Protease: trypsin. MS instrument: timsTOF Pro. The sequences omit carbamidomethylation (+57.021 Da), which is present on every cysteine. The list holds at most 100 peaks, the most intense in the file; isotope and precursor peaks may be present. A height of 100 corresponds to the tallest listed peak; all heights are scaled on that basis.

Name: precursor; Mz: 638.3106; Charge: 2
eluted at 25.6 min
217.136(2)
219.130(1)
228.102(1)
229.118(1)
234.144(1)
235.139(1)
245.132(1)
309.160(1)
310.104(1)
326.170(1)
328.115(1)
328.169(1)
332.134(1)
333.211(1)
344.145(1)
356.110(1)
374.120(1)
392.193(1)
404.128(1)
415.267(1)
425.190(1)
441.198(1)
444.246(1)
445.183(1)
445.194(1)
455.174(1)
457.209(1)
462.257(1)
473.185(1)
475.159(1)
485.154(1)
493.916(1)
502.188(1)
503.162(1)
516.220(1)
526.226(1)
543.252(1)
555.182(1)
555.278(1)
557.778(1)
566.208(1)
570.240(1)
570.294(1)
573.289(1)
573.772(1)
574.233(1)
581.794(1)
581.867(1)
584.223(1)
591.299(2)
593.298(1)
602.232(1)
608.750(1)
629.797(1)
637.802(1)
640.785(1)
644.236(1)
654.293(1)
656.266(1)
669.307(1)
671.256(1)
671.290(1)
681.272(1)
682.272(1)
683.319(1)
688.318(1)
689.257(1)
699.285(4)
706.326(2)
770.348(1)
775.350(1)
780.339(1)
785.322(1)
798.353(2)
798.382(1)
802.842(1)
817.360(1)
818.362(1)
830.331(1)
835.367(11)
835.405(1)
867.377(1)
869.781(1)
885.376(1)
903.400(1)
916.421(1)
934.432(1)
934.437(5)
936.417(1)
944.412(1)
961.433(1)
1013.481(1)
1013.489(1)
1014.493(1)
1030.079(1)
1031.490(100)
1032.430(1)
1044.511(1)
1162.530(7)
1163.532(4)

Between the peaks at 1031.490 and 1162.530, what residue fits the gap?
The separation is 131.040, consistent with methionine (M) at residue mass 131.040.

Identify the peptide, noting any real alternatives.
IMPVEDEEVSK (99%)

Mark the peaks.
y2 +SK = 234.144, y3 +V = 333.211, y4 +E = 462.257, y5 +E = 591.299, y6 +D = 706.326, y7 +E = 835.367, y8 +V = 934.437, y9 +P = 1031.490, y10 +M = 1162.530, b2 +IM = 245.132, b5 +PVE = 570.294, y4-H2O = 444.246, y5-H2O = 573.289, y6-H2O = 688.318, y7-H2O = 817.360, y8-H2O = 916.421, y9-H2O = 1013.481, a2 = 217.136, prec-NH3++ = 629.797, internal-VE = 229.118, internal-PVE = 326.170, internal-MPV = 328.169, internal-VED = 344.145, internal-EDE-H2O = 356.110, internal-EDE = 374.120, internal-PVED = 441.198, internal-EEVS = 445.194, internal-MPVE = 457.209, internal-VEDE = 473.185, internal-EDEE = 503.162, internal-PVEDE = 570.240, internal-PVEDEE = 699.285, y7-H2O M+1 = 818.362, y9-H2O M+1 = 1014.493, y10 M+1 = 1163.532